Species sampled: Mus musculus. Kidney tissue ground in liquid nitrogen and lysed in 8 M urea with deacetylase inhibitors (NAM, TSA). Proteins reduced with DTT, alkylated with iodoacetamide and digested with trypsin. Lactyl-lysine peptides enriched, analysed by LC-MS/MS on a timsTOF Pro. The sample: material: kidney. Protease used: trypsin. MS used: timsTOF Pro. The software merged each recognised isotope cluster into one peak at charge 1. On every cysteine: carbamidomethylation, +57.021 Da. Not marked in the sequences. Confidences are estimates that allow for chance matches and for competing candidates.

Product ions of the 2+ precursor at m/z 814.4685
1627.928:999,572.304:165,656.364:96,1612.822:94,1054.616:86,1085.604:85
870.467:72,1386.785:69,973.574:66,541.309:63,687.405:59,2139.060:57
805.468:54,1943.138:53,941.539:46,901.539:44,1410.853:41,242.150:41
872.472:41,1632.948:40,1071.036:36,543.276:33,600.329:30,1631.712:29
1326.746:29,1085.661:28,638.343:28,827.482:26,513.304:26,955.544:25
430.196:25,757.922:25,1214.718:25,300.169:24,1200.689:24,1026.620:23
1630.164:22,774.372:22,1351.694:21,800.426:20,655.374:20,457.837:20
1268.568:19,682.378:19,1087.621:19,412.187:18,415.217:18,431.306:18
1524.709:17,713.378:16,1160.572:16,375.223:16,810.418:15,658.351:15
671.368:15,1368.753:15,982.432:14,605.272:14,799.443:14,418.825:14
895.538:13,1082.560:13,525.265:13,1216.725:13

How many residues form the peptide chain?
14 residues long.

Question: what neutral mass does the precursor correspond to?
Take the m/z, subtract 1.00728, multiply what remains by 2, and you get 1626.922 Da.

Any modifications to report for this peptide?
Yes, the peptide carries hydroxyisobutyrylation on K8.

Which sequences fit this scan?
1. IQATEIAK[hydroxyisobutyryl]EQGLLK	strong, 90%

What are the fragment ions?
b2+ 242.150
b5-H2O+ 525.265
b5+ 543.276
b6-H2O+ 638.343
b6+ 656.364
y6+ 687.405
y13++ 757.922
prec-H2O++ 805.468
y7+ 901.539
b8+ 941.539
y8-NH3+ 955.544
y9+ 1085.661
y10+ 1214.718
b12-NH3+ 1351.694
b12+ 1368.753
y12+ 1386.785
prec+ 1627.928

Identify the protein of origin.
DnaJ homolog subfamily C member 25 (Dnajc25, A2ALW5), residues 183 to 196.

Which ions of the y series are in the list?
y6, y7, y9, y10, y12 and y13.